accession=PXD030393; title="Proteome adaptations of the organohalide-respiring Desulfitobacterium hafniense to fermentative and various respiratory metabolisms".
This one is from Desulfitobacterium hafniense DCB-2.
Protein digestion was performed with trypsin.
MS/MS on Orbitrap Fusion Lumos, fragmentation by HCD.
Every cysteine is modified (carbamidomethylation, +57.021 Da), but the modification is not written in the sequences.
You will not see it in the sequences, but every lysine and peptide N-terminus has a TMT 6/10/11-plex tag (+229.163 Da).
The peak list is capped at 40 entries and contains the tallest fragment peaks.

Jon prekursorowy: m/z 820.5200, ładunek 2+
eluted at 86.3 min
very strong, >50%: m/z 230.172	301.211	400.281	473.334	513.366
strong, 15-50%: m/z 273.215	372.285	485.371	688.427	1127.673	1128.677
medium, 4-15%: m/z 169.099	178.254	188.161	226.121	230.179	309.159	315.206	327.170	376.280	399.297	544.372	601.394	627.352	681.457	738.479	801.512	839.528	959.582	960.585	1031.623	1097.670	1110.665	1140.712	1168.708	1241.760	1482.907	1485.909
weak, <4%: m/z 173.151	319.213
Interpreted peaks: 473.33: y2+, 400.28: b2+, 301.21: b1+, 230.17: cleaved tag, 513.37: b3+, 372.29: a2+, 273.22: a1+, 1127.67: y10+, 688.43: y5+, 485.37: a3+, 601.39: y4+, 376.28: y1+, 327.17: int(PAGT), 544.37: y3+, 681.46: b5+, 839.53: b7+, 959.58: y8+, 226.12: int(PAG), 801.51: y6+, 738.48: b6+, 169.10: int(PA)
ID: AVLPAGTLSGAPK
Reliability: 0.99
Mods: only the fixed ones | Calculated monoisotopic mass: 1639.0074 Da | Error: +11.0 ppm | Organism: Desulfitobacterium hafniense | Measured neutral mass: 1639.025 Da | Order taken from the database: P4-A5